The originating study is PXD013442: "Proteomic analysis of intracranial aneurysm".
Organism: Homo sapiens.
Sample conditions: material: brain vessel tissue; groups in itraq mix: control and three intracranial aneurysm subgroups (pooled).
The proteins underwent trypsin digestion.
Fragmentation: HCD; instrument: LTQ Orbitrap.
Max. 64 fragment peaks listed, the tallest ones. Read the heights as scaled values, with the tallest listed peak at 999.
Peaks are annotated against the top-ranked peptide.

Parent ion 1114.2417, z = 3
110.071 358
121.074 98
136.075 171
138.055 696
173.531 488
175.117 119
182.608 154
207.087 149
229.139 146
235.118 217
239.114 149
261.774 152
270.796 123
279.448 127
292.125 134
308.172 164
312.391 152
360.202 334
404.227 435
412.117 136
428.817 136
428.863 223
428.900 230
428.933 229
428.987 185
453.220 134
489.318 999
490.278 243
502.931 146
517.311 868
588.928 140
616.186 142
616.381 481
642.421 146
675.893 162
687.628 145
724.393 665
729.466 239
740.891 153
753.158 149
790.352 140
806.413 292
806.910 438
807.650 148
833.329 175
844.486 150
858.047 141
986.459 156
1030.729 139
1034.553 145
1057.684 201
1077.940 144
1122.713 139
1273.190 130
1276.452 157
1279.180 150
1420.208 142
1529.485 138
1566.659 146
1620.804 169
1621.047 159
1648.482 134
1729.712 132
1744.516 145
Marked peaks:
* 175.117 = y1 +R
* 490.278 = y4 +AIM
* 724.393 = y6 +PH
* 404.227 = b3 +(+144.10)-TTG
* 517.311 = b4 +I
* 616.381 = b5 +V
* 729.466 = b6 +L
* 844.486 = b7 +D
* 806.413 = b15^2
* 806.910 = y14-H2O^2
* 489.318 = a4
* 110.071 = imm. H
* 136.075 = imm. Y
Best candidate: (+144.10)-TTGIVLDSGDGVTHNVPIYEGYALPHAIMR (confidence 0.90)
Theoretical neutral mass: 3339.7043 Da | Precursor mass error: -0.3 ppm | Matched intensity: 38% | Cleavages seen: 9 of 29 | Observed mass: 3339.703 Da | Order not fixed by the main ion series: T1-G3, S8-N15, V16-L24, P25-H26, A27-M29